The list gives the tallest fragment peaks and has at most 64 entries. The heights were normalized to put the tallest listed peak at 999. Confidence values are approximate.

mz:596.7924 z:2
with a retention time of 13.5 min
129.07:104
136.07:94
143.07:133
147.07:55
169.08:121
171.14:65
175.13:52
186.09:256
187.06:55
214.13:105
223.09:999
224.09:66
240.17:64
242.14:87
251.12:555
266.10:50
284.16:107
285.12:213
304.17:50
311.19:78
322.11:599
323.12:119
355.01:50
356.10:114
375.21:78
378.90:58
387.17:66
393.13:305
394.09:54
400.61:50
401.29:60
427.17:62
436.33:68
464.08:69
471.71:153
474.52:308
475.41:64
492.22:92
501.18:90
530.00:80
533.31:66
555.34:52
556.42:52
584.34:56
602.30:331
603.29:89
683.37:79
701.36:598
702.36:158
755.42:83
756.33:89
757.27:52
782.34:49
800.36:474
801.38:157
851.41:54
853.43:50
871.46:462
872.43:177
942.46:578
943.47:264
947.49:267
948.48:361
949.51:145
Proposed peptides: {"SYAAVVTNCHK": "99%"}
PTMs: none
Error: -0.3 ppm
Intensity explained: 66%
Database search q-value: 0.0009
Source protein: Titin (TTN, Q8WZ42)
Taxon: Homo sapiens
Fragment ions:
129.07:104 [y1-H2O+]
136.07:94 [imm Y]
143.07:133 [unknown]
147.07:55 [y1+]
169.08:121 [unknown]
171.14:65 [unknown]
175.13:52 [unknown]
186.09:256 [unknown]
187.06:55 [unknown]
214.13:105 [unknown]
223.09:999 [a2+]
224.09:66 [unknown]
240.17:64 [unknown]
242.14:87 [unknown]
251.12:555 [b2+]
266.10:50 [y2-H2O+]
284.16:107 [y2+]
285.12:213 [unknown]
304.17:50 [b3-H2O+]
311.19:78 [unknown]
322.11:599 [b3+]
323.12:119 [unknown]
355.01:50 [unknown]
356.10:114 [unknown]
375.21:78 [b4-H2O+]
378.90:58 [unknown]
387.17:66 [y3+]
393.13:305 [b4+]
394.09:54 [b4+ iso1]
400.61:50 [unknown]
401.29:60 [unknown]
427.17:62 [unknown]
436.33:68 [y8++]
464.08:69 [unknown]
471.71:153 [y9++]
474.52:308 [unknown]
475.41:64 [unknown]
492.22:92 [b5+]
501.18:90 [y4+]
530.00:80 [unknown]
533.31:66 [unknown]
555.34:52 [unknown]
556.42:52 [unknown]
584.34:56 [y5-H2O+]
602.30:331 [y5+]
603.29:89 [y5+ iso1]
683.37:79 [y6-H2O+]
701.36:598 [y6+]
702.36:158 [y6+ iso1]
755.42:83 [unknown]
756.33:89 [unknown]
757.27:52 [unknown]
782.34:49 [y7-H2O+]
800.36:474 [y7+]
801.38:157 [y7+ iso1]
851.41:54 [unknown]
853.43:50 [y8-H2O+]
871.46:462 [y8+]
872.43:177 [y8+ iso1]
942.46:578 [y9+]
943.47:264 [y9+ iso1]
947.49:267 [unknown]
948.48:361 [unknown]
949.51:145 [unknown]

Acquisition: This one is from Homo sapiens. Label-free proteomic profiling of healthy human skeletal muscle biopsies from two groups, to describe molecular differences in muscle under physiological conditions. The proteomes of the two groups were compared as part of a combined morphological, transcriptomic and proteomic study. Experimental condition: material: skeletal muscle biopsy; clinical group: healthy (no neuromuscular disorder); extract: whole tissue protein lysate, tryptic digest. Digest: trypsin. Spectra from Orbitrap Fusion Lumos, fragmentation method HCD. Fragments were measured at unit resolution, so match them within 0.5 m/z.